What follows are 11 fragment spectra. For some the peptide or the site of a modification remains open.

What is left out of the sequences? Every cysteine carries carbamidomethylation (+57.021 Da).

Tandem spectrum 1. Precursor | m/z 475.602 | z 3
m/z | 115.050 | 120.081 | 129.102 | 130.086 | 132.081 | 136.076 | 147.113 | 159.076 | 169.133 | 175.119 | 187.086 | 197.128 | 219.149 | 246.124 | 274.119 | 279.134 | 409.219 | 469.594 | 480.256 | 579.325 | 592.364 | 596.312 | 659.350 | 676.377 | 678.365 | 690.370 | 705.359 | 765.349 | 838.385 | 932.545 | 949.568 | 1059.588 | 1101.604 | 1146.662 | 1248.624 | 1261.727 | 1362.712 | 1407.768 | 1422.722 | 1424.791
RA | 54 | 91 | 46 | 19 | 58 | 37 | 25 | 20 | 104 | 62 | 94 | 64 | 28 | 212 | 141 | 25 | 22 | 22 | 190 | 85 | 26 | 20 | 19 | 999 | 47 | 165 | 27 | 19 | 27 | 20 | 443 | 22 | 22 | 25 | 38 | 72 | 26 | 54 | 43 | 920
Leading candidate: unassigned
Neutral mass: 1423.784 Da

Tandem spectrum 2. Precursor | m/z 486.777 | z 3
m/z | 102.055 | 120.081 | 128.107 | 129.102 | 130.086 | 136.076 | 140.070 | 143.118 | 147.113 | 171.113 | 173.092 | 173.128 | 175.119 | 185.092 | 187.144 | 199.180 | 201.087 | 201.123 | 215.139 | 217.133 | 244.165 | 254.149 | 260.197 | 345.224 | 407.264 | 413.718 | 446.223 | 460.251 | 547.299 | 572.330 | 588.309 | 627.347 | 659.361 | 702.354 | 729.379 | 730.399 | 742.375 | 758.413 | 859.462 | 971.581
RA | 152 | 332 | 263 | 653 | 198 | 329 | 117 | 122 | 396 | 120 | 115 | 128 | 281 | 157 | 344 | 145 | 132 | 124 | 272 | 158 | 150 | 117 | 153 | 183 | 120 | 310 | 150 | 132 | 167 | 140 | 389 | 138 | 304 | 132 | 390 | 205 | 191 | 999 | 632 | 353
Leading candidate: unidentified
Neutral mass: 1457.309 Da

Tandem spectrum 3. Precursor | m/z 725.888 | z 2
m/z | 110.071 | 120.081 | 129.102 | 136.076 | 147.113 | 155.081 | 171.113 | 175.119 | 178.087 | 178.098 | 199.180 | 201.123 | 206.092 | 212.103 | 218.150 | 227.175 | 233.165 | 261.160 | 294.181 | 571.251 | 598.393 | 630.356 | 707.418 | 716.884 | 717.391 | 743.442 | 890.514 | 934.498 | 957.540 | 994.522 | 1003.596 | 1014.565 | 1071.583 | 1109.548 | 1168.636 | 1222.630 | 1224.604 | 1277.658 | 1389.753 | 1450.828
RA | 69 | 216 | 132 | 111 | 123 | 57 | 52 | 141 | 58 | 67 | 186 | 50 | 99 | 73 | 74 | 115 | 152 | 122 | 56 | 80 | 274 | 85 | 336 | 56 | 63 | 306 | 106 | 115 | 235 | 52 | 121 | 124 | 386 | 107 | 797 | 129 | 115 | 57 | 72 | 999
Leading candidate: unidentified
Neutral mass: 1449.761 Da

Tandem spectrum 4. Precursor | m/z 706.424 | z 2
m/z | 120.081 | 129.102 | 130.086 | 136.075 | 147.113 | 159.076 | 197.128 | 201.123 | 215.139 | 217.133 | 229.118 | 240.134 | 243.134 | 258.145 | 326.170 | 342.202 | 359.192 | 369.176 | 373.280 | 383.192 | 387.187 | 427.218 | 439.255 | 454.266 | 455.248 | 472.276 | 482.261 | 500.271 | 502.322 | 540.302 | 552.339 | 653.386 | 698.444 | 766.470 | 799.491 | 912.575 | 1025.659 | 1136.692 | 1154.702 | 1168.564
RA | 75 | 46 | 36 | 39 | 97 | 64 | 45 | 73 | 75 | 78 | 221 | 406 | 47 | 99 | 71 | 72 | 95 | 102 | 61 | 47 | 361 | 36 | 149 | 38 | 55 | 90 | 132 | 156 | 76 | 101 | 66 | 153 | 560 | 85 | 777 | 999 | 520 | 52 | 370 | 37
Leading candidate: GTVEIITPVELIK
Chance of being right: 99%
Modifications: none
Monoisotopic mass: 1410.8334 Da
Neutral mass: 1410.833 Da
Matched peaks:
147.113: y1
373.280: y3
502.322: y4
698.444: y6
799.491: y7
912.575: y8
1025.659: y9
1154.702: y10
159.076: b2
258.145: b3
387.187: b4
500.271: b5
129.102: y1-H2O
130.086: y1-NH3
1136.692: y10-H2O
240.134: b3-H2O
369.176: b4-H2O
482.261: b5-H2O
359.192: a4
472.276: a5
197.128: internal PV
201.123: internal TV
215.139: internal IT
229.118: internal VE
243.134: internal EI
326.170: internal PVE
342.202: internal VEI
427.218: internal TPVE
439.255: internal PVEL
552.339: internal PVELI

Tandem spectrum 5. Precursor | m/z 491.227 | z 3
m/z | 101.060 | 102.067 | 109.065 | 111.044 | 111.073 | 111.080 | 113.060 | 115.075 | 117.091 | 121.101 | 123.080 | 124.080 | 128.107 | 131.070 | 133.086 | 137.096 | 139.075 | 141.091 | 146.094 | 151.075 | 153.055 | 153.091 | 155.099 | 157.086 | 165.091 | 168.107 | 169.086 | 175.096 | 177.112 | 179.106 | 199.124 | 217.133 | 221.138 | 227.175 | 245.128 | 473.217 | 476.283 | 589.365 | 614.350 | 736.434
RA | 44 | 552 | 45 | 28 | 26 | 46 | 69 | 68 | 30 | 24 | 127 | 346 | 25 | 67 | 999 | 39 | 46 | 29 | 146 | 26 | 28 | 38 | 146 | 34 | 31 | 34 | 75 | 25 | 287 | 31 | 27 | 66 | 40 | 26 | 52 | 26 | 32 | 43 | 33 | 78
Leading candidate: no reliable match
Neutral mass: 1470.659 Da

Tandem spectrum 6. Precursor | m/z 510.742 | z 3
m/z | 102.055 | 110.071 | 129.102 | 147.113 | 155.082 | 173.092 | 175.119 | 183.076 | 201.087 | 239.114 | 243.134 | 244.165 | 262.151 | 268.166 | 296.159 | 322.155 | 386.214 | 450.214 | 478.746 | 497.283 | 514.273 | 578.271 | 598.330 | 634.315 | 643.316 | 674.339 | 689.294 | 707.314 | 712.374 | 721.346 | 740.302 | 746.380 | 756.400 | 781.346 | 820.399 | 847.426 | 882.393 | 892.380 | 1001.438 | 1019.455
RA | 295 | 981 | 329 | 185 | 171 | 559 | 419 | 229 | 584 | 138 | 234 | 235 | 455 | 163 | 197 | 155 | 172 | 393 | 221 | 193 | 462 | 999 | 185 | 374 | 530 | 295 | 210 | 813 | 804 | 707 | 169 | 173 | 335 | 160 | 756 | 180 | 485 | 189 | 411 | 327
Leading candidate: no peptide assigned
Neutral mass: 1529.204 Da

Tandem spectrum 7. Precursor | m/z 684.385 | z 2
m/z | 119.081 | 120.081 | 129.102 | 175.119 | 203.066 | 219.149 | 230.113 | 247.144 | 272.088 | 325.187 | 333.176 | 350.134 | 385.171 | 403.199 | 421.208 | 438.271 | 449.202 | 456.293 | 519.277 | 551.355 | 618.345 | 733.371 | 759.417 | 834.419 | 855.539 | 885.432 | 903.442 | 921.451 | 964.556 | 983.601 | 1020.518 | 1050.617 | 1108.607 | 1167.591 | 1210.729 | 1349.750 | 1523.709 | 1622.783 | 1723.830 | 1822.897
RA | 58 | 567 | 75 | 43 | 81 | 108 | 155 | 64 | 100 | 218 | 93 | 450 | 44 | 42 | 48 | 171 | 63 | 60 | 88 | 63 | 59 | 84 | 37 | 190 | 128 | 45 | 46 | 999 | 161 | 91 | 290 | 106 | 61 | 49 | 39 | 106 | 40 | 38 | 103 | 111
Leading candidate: no confident match
Neutral mass: 1366.755 Da

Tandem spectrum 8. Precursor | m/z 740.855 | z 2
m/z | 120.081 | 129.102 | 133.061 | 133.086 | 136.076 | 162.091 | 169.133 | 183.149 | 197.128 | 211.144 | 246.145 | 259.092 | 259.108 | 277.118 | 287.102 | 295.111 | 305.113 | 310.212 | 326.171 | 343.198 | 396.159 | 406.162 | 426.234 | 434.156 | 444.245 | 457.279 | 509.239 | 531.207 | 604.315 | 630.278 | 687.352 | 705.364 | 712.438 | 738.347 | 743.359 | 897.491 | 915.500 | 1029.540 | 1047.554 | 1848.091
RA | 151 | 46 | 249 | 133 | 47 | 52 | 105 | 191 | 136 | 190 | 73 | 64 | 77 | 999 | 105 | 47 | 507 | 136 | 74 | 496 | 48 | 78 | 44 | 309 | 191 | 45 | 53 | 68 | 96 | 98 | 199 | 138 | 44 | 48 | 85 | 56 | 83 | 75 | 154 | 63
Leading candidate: no reliable match
Neutral mass: 1479.695 Da

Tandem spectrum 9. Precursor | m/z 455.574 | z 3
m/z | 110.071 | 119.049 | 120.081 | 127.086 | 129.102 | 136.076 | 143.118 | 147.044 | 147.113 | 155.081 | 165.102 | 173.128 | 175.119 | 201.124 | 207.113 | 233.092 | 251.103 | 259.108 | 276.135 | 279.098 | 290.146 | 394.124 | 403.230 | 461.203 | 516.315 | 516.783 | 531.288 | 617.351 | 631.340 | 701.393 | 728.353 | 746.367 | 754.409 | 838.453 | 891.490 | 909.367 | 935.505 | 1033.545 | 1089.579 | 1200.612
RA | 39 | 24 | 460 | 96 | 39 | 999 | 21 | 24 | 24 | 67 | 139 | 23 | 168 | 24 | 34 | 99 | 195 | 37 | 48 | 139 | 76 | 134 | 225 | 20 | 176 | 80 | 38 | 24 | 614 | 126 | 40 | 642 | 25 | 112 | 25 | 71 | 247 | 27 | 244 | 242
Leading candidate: no reliable match
Neutral mass: 1363.700 Da

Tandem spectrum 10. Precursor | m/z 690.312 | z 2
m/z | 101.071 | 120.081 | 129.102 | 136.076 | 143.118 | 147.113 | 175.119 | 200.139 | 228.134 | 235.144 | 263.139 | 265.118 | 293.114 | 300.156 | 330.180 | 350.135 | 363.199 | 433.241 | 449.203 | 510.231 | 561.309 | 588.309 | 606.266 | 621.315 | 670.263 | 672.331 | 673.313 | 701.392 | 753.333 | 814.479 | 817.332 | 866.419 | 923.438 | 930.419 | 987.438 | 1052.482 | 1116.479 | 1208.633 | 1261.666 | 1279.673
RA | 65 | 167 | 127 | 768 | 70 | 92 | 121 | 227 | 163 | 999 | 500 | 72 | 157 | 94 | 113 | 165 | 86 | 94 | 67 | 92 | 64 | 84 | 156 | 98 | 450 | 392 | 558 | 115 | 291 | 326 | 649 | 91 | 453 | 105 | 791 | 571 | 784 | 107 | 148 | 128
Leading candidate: none found
Neutral mass: 1378.609 Da

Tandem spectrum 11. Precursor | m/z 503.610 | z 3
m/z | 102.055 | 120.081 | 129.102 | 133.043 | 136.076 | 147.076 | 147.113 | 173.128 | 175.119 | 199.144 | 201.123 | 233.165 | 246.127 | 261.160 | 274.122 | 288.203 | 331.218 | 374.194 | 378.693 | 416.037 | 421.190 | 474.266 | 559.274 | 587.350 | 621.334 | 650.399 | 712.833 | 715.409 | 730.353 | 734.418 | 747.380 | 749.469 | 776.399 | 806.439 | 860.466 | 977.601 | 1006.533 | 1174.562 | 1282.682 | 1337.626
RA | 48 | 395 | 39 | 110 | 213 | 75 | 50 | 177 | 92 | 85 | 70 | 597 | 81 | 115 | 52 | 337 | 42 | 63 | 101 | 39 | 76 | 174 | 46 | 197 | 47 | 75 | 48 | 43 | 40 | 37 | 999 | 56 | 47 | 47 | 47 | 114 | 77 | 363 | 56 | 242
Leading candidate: SLTRENSAKSFIR
Chance of being right: 35%
Neutral mass: 1507.808 Da
Matched peaks:
175.119: y1
288.203: y2
650.399: y5
201.123: b2
173.128: a2
102.055: Imm-E
120.081: Imm-F

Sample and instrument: Sample source (organism): Nicotiana benthamiana. The study isolates plant Cajal bodies from Nicotiana benthamiana leaves by fluorescence-activated nuclei and particle sorting of coilin-GFP-labelled particles and profiles them by label-free proteomics against nuclear input and negative-control samples. TurboID proximity labelling with Cajal body proteins as baits, against free TurboID, complements the isolated proteome. The deposited runs are search-engine peak list partitions, each pooling spectra from all samples of one experiment. The proteins were cleaved with trypsin. Peaks come from MaxQuant's processed lists, in which most multiply charged fragments are given as 1+.